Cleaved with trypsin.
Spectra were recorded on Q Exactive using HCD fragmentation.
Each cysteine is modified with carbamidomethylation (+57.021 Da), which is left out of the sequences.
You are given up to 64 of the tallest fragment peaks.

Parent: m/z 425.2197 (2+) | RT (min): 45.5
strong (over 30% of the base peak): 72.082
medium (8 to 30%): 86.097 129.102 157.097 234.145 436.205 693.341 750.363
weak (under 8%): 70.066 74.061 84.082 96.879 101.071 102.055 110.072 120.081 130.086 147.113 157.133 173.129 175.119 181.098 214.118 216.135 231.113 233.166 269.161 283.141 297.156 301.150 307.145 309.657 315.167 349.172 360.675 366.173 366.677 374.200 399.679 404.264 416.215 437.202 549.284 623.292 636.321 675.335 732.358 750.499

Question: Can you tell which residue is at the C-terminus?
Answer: K = lysine.

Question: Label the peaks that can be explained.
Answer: 72.082 is immonium V, 750.363 is y(8), 157.097 is b(2), 129.102 is a(2), 693.341 is y(7), 234.145 is y(2), 436.205 is y(4), 86.097 is immonium L/I, 84.082 is immonium K-NH3, 147.113 is y(1), 549.284 is y(5), 366.677 is y(8)-H2O++, 349.172 is y(3), 636.321 is y(6), 214.118 is b(3), 732.358 is y(8)-H2O, 130.086 is y(1)-NH3, 315.167 is int(GGSI), 283.141 is b(4)-H2O, 309.657 is y(6)-H2O++, 216.135 is y(2)-H2O, 301.150 is b(4), 416.215 is precursor-H2O++, 675.335 is y(7)-H2O

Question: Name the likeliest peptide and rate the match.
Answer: VGGSISDSK
Conf.: 99%

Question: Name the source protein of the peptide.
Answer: T-complex protein 1 subunit epsilon (CCT5, P40413), residues 230 to 238.